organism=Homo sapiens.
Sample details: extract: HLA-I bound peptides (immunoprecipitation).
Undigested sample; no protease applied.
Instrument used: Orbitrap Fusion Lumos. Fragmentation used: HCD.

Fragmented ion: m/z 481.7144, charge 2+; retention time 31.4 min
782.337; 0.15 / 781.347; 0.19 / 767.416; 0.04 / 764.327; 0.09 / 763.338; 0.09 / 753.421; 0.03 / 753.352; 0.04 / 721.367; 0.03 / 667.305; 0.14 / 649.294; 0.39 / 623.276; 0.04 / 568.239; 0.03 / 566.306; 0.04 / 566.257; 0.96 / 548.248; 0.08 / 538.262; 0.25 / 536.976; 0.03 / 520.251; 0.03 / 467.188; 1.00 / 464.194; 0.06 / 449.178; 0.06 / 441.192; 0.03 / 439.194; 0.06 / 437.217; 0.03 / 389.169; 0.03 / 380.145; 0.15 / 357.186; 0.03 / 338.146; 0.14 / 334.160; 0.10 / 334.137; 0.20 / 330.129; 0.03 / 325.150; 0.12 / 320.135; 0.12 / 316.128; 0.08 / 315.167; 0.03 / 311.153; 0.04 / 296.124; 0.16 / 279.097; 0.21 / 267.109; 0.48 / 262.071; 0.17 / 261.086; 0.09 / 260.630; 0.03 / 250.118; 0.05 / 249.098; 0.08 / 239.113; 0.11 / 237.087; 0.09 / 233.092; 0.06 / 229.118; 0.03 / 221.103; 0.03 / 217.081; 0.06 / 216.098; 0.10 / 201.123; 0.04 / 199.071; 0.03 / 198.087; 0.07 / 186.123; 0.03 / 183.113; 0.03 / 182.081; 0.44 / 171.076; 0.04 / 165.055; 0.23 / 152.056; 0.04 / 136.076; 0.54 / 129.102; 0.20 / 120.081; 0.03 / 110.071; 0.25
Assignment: HEAEVTNY (prob. 99%)
Elemental formula: C41H59N11O16; Precursor error: +0.1 ppm; Explained intensity: 76%; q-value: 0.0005; Source protein: A-kinase anchor protein 9 (AKAP9, Q99996); Protein positions: 589-596; Organism: Homo sapiens
Fragment annotation: 110.071 imm. H; 136.076 imm. Y; 182.081 y1+; 183.113 internal-VT-H2O; 198.087 internal-TN-H2O; 201.123 internal-VT; 216.098 internal-TN; 229.118 internal-EV; 239.113 a2+; 249.098 b2-H2O+; 267.109 b2+; 279.097 y2-NH3+; 296.124 y2+; 315.167 internal-VTN; 320.135 b3-H2O+; 325.150 b6-H2O++; 330.129 internal-EAE; 334.160 b6++; 338.146 b3+; 380.145 y3-NH3+; 439.194 a4+; 449.178 b4-H2O+; 467.188 b4+; 538.262 a5+; 548.248 b5-H2O+; 566.257 b5+; 649.294 b6-H2O+; 667.305 b6+; 753.352 a7+; 763.338 b7-H2O+; 764.327 b7-NH3+; 781.347 b7+